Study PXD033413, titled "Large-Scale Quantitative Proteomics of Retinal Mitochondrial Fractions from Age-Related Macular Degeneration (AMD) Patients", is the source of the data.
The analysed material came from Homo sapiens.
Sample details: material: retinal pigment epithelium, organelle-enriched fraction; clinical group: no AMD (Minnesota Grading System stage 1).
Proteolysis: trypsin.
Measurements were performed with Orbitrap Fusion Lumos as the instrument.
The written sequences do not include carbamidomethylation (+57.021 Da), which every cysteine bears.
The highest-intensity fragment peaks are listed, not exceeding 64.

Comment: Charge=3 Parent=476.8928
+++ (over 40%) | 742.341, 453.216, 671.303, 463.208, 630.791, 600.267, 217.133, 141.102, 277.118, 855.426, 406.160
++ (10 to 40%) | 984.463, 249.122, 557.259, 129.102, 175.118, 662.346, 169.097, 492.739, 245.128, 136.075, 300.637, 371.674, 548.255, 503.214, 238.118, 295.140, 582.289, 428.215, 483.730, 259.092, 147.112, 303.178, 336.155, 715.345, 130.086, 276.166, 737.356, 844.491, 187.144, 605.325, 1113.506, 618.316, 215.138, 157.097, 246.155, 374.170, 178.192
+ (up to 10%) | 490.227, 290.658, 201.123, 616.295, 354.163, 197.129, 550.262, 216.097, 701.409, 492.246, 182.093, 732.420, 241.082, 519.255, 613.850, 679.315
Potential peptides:
1. APFEEIAAHCGAR (0.99)
Monoisotopic mass: 1427.6616 Da; Mass error: -3.5 ppm; Explained intensity: 71%; Bonds covered: 12 of 12; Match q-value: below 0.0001; From protein: Protein EFR3 homolog B (EFR3B, Q9Y2G0); Taxon: Homo sapiens; Neutral mass: 1427.657 Da; Residues the ladder does not order: none
Annotated peaks: a2+ 141.102, b2+ 169.097, y1+ 175.118, internal PF-CO 217.133, internal EE-H2O 241.082, internal PF 245.128, y2+ 246.155, internal FE-CO 249.122, internal EE 259.092, internal FE 277.118, y5++ 300.637, y3+ 303.178, y6++ 336.155, y7++ 371.674, internal PFE 374.170, internal FEE 406.160, y8++ 428.215, y12+++ 453.216, y4+ 463.208, y9++ 492.739, internal PFEE 503.214, y10-H2O++ 548.255, y10++ 557.259, y5+ 600.267, internal PFEEI 616.295, y11++ 630.791, y6+ 671.303, y12++ 679.315, y7+ 742.341, y8+ 855.426, y9+ 984.463, y10+ 1113.506